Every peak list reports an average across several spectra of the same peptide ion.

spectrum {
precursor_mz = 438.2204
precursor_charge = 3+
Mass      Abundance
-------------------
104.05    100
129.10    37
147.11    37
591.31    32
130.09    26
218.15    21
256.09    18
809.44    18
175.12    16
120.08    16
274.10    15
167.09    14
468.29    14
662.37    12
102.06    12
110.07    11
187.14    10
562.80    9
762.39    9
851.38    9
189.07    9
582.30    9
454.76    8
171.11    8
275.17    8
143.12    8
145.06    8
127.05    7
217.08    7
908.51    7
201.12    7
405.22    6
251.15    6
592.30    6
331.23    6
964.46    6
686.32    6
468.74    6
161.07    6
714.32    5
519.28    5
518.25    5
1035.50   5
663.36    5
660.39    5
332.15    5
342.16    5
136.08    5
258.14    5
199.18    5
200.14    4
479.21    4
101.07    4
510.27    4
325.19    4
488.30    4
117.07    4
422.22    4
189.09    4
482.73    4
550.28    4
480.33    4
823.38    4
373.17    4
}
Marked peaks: 147.11 -> y(1), 218.15 -> y(2), 331.23 -> y(3), 468.29 -> y(4), 662.37 -> y(5), 809.44 -> y(6), 405.22 -> y(6)^2, 908.51 -> y(7), 454.76 -> y(7)^2, 519.28 -> y(8)^2, 562.80 -> y(9)^2, 591.31 -> y(10)^2, 189.07 -> b(2), 129.10 -> y(1)-H2O, 130.09 -> y(1)-NH3, 200.14 -> y(2)-H2O, 201.12 -> y(2)-NH3, 510.27 -> y(8)-H2O^2, 582.30 -> y(10)-H2O^2, 161.07 -> a(2), 117.07 -> int GS-CO, 127.05 -> int GS-H2O, 145.06 -> int GS, 189.09 -> int SE-CO, 217.08 -> int SE, 251.15 -> int HL, 256.09 -> int GSE-H2O, 274.10 -> int GSE, 332.15 -> int H(+57.02)H, 342.16 -> int FH(+57.02), 373.17 -> int GSEV, 479.21 -> int FH(+57.02)H, 592.30 -> int FH(+57.02)HL, 102.06 -> E immonium, 104.05 -> M immonium, 110.07 -> H immonium, 120.08 -> F immonium
Matches:
1) MGSEVFH(+57.02)HLAK - 0.95
Formula: C58H89N17O16S | Calculated monoisotopic mass: 1311.6394 Da | Share of listed intensity explained: 75% | Cleavages seen: 10 of 10 | From protein: Enolase (eno, P0A6P9) | Position in protein: 185-195 | Organism: Escherichia coli | Order taken from the database: none

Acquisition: Source species: Escherichia coli. Fragment ions were generated by HCD.